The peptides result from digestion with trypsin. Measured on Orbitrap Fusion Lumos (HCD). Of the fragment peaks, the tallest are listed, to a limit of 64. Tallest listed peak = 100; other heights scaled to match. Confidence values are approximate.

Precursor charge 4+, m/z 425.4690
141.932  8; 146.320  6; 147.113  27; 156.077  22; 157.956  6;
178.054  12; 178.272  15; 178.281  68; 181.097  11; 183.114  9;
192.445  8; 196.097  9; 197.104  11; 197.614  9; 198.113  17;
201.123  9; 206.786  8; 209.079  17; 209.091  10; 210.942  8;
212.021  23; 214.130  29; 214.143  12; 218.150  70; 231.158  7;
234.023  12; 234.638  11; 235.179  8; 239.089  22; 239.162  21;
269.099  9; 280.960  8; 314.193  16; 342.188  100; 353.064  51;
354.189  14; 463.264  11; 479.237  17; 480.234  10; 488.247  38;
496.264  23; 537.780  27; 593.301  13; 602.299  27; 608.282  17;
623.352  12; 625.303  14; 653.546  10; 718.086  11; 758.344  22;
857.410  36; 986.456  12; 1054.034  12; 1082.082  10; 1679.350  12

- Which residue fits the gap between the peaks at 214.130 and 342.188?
  The peaks are 128.058 apart, matching glutamine (Q) with residue mass 128.059.

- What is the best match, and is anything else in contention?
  {"GRQPGEVTREQQDAK": 0.99}

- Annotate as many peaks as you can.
  342.19: b(3) | 218.15: y(2) | 488.25: y(8)++ | 857.41: y(7)-NH3 | 214.13: b(2) | 537.78: y(9)++ | 147.11: y(1) | 602.30: y(10)++ | 496.26: b(5) | 608.28: b(6)-NH3 | 479.24: b(5)-NH3 | 314.19: a(3) | 625.30: b(6) | 593.30: y(10)-H2O++ | 197.10: b(2)-NH3 | 201.12: y(2)-NH3

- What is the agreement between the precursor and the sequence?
  theoretical_mz=425.4684; error=+1.4 ppm.

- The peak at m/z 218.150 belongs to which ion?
  The peak at m/z 218.150 is the ion y(2), which here means the last 2 residues (AK), charge 1+.

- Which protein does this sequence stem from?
  Tripartite motif-containing protein 26 (TRIM26, Q12899, Homo sapiens), residues 86 to 100.